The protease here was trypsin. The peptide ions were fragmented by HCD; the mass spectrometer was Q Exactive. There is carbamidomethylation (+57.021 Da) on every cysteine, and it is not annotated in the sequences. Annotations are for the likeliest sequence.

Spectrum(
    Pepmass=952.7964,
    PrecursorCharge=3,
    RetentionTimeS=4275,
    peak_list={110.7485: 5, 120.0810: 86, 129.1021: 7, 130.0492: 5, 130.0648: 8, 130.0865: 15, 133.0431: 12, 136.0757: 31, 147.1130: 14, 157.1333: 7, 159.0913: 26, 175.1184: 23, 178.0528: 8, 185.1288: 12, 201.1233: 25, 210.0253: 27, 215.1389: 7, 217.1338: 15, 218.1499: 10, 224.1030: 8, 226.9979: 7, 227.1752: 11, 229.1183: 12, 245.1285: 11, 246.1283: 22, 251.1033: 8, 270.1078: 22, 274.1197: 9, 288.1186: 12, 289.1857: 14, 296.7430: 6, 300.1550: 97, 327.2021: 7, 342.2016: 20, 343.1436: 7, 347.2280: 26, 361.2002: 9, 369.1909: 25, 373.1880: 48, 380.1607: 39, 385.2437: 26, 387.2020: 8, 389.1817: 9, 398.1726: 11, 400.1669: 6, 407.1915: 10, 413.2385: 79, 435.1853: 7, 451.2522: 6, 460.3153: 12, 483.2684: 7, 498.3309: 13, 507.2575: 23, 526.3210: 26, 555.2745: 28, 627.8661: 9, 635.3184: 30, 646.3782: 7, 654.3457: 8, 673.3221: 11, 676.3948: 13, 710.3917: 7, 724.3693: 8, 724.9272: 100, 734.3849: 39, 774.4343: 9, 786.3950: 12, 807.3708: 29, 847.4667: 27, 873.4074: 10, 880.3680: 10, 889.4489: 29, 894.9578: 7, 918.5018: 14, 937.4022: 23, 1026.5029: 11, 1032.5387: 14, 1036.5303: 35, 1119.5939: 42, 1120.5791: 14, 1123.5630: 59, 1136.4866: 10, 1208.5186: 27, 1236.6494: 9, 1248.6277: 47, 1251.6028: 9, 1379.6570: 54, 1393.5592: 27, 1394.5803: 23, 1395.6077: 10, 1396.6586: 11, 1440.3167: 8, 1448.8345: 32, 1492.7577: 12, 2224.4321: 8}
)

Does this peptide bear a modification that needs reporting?
No modifications to list.

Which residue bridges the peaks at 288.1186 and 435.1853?
For a gap of 147.0667, the match is phenylalanine (F), with residue mass 147.0684.

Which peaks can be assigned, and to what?
120.0810 imm(F), 129.1021 y1-18, 130.0865 y1-17, 133.0431 imm(C(cam)), 147.1130 y1, 270.1078 b3-18, 288.1186 b3, 300.1550 int VAE, 347.2280 y3, 373.1880 int PFQ, 407.1915 a4, 435.1853 b4, 460.3153 y4, 555.2745 int PGTVAE, 646.3782 y6, 774.4343 y7, 807.3708 b7, 889.4489 y8, 1036.5303 y9, 1123.5630 y10, 1236.6494 y11, 1379.6570 y12-17, 1396.6586 y12

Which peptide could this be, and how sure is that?
ESAFPFQPGTVAEVCISFDQADLTVK [0.99]